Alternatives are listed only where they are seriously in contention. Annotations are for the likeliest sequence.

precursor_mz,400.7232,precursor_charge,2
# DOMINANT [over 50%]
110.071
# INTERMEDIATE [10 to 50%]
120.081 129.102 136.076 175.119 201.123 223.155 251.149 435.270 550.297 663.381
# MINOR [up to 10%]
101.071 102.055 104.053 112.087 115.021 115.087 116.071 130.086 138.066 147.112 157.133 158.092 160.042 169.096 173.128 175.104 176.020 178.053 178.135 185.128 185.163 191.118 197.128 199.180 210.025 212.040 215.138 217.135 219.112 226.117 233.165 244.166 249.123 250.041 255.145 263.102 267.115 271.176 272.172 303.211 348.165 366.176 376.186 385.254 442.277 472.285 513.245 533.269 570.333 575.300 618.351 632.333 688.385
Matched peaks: y(1)+ +K at 147.112, y(5)+ at 550.297, y(6)+ +I at 663.381, b(2)+ +HI at 251.149, y(1)-H2O+ at 129.102, y(1)-NH3+ at 130.086, y(3)-NH3+ at 348.165, y(5)-NH3+ at 533.269, a(2)+ at 223.155, Imm-M at 104.053, Imm-H at 110.071
Putative IDs:
  HIKGAM[+15.9949]K (confidence 0.70)
Measured neutral mass: 799.432 Da

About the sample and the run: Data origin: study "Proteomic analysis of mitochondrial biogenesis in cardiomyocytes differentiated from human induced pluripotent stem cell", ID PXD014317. The study covers Homo sapiens and Mus musculus. Sample details: material: heart; time: neonatal (postnatal day 1); extract: mitochondria-enriched protein extract. Protease used: trypsin. For these measurements the instrument was Q Exactive.